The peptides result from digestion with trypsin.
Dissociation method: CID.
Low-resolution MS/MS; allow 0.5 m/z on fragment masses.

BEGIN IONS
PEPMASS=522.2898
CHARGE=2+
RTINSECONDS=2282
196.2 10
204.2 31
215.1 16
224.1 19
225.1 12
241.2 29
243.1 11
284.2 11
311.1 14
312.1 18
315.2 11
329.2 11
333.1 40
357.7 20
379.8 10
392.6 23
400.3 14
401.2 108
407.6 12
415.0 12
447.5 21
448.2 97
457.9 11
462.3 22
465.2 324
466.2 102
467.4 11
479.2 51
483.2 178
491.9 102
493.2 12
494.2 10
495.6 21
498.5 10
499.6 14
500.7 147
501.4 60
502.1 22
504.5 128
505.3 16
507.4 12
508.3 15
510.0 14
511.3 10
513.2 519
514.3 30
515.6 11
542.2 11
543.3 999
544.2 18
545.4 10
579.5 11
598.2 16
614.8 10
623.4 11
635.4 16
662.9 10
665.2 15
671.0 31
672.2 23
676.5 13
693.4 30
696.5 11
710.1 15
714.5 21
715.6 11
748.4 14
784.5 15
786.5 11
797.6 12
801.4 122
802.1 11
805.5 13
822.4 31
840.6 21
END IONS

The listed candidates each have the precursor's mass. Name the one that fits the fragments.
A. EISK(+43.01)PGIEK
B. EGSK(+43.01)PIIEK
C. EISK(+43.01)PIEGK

C

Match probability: 90%
Peak annotations: 204.2 is y2; 333.1 is y3; 401.2 is y7^2+; 483.2 is b4-18; 501.4 is b4; 513.2 is precursor-18^2+; 543.3 is y5; 544.2 is y5 13C; 693.4 is b6-18; 714.5 is y6; 715.6 is y6 13C; 801.4 is y7; 822.4 is b7-18; 840.6 is b7